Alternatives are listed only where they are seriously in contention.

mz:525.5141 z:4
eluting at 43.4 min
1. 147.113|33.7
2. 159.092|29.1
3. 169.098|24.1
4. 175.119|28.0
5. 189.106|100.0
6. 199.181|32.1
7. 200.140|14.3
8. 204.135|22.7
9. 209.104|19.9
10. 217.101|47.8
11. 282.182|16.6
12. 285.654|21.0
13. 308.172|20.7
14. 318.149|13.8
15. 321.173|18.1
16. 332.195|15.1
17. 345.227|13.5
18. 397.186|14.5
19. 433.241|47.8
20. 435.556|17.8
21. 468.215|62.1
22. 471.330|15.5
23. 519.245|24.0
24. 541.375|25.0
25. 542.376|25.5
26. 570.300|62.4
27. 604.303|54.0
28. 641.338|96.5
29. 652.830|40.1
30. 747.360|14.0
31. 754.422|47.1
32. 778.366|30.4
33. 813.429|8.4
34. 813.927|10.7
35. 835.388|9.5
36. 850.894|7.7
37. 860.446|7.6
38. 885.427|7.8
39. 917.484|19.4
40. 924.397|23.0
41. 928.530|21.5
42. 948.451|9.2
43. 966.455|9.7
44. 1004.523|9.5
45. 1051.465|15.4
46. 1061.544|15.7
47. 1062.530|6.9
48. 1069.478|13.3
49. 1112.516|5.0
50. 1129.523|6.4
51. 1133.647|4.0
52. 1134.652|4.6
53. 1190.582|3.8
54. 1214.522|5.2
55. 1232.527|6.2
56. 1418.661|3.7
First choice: LCLTLHNNEGSYLAHTQGK [0.99]
Molecular formula: C90H143N27O29S; Precursor mass error: +0.3 ppm; Explained intensity: 52%; Bond coverage: 15 of 18; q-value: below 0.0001; Source protein: Splicing factor 3A subunit 2 (Sf3a2, Q62203); Organism: Mus musculus; Precursor neutral mass: 2098.027 Da
Assignments: 147.113 (y1); 204.135 (y2); 332.195 (y3); 433.241 (y4); 570.300 (y5); 285.654 (y5++); 641.338 (y6); 321.173 (y6++); 754.422 (y7); 917.484 (y8); 1004.523 (y9); 1061.544 (y10); 1190.582 (y11); 1418.661 (y13); 778.366 (y14++); 519.245 (y14+++); 885.427 (y16++); 217.101 (b2); 948.451 (b17++); 189.106 (a2); 209.104 (internal-AH); 318.149 (internal-CLT)

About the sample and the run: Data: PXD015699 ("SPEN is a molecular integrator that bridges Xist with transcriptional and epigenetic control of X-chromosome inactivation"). Derived from Mus musculus. Experimental condition: material: nuclear extract; extract: GFP-trap immunoprecipitate. Protein digestion was performed with trypsin. The instrument in this experiment was Q Exactive HF-X; ions were fragmented by HCD.